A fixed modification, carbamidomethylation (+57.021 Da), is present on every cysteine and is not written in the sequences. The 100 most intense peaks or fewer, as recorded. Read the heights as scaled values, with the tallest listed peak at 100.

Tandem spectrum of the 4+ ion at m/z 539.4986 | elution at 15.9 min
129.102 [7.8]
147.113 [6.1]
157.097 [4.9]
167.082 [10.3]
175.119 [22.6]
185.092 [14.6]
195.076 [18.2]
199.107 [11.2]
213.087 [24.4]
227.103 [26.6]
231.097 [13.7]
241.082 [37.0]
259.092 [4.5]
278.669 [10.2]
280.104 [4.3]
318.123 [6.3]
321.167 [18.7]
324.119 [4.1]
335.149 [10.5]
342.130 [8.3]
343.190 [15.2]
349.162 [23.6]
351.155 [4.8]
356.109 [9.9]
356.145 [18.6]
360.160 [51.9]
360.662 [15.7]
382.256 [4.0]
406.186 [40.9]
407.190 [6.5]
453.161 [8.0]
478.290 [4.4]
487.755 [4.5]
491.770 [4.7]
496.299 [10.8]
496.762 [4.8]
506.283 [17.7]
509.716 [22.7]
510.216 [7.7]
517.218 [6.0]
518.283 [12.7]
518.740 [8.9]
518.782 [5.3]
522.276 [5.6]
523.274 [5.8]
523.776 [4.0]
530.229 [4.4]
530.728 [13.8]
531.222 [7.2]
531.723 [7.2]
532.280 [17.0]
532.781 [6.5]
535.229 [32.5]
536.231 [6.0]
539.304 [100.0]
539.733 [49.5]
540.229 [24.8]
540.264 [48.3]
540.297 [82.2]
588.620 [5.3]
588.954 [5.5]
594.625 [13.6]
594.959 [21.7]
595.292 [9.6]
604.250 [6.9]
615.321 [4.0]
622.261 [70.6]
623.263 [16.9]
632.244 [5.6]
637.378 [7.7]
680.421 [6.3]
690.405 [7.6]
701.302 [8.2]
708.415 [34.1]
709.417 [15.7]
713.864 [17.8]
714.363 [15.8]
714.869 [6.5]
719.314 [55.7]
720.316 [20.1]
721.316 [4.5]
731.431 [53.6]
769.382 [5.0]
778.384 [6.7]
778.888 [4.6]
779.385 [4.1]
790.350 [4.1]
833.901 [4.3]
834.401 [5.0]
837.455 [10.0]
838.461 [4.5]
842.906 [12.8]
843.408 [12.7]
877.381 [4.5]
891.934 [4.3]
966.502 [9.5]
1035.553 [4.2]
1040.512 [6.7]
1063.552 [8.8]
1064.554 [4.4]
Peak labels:
157.097 → internal PS-CO
167.082 → internal PS-H2O
175.119 → y1
185.092 → internal PS
199.107 → internal PE-CO
213.087 → internal DP
227.103 → internal PE
231.097 → a2
241.082 → b2-H2O
259.092 → b2
318.123 → y2-NH3
324.119 → internal EDP-H2O
335.149 → y2
342.130 → internal EDP
351.155 → y6-H2O^2
356.109 → b3-H2O
356.145 → internal PEE
360.160 → y6^2
360.662 → y6^2 iso1
382.256 → internal PRK
406.186 → y3
407.190 → y3 iso1
453.161 → b4-H2O
517.218 → y4-H2O
535.229 → y4
536.231 → y4 iso1
594.625 → y16^3
594.959 → y16^3 iso1
595.292 → y16^3 iso2
604.250 → y5-H2O
622.261 → y5
623.263 → y5 iso1
637.378 → internal PRKPAS
701.302 → y6-H2O
713.864 → y13^2
714.363 → y13^2 iso1
714.869 → y13^2 iso2
719.314 → y6
720.316 → y6 iso1
721.316 → y6 iso2
769.382 → y14-H2O^2
778.384 → y14^2
778.888 → y14^2 iso1
779.385 → y14^2 iso2
790.350 → y7
833.901 → y15-H2O^2
834.401 → y15-NH3^2
842.906 → y15^2
843.408 → y15^2 iso1
877.381 → y8
Proposed peptides:
#1 EEDPEEPRKPASAPSEACR: 0.99
Mods: only the fixed ones
Molecular formula: C87H139N27O35S
Calculated mass: 2153.9648 Da
Matched intensity: 49%
Bonds covered: 13 of 18
Source protein: Rho family-interacting cell polarization regulator 2 (RIPOR2, Q9Y4F9)
Position in protein: 502-520
Taxon: Homo sapiens
Stretches of unproven order: P7-A11

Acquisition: The sample was taken from Homo sapiens. Conditions of this sample: clinical group: histologically normal; time: adult; material: CD4+ T cells; extract: basic reversed-phase peptide fractionation; method: basic reversed-phase fractionation, LTQ Orbitrap Elite; fraction: 01. Digestion: trypsin. These are HCD spectra.